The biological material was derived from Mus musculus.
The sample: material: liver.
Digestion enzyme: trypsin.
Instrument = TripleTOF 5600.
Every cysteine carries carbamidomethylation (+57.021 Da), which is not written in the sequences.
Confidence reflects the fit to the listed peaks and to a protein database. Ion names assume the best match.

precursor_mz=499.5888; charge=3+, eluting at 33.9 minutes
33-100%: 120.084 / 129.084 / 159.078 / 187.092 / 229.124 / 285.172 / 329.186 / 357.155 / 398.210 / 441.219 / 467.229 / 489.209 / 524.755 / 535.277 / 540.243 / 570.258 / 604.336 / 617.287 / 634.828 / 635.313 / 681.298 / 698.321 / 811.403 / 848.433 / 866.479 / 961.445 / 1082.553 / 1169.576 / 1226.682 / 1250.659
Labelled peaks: 120.08 [F immonium], 229.12 [b(2)+], 398.21 [y(3)+], 535.28 [y(4)+], 634.83 [y(11)++], 866.48 [y(7)+], 1082.55 [y(9)+], 1169.58 [y(10)+], 1250.66 [y(11)-H2O+]
Rank 1: DLVSSEALFHNHK, confident
Modified residues: none | Share of listed intensity explained: 32% | Cleavages seen: 6 of 12 | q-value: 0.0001 | Protein match: Spectrin alpha chain, erythrocytic 1 (Spta1, P08032) | Protein positions: 293-305 | Species: Mus musculus | Measured neutral mass: 1495.745 Da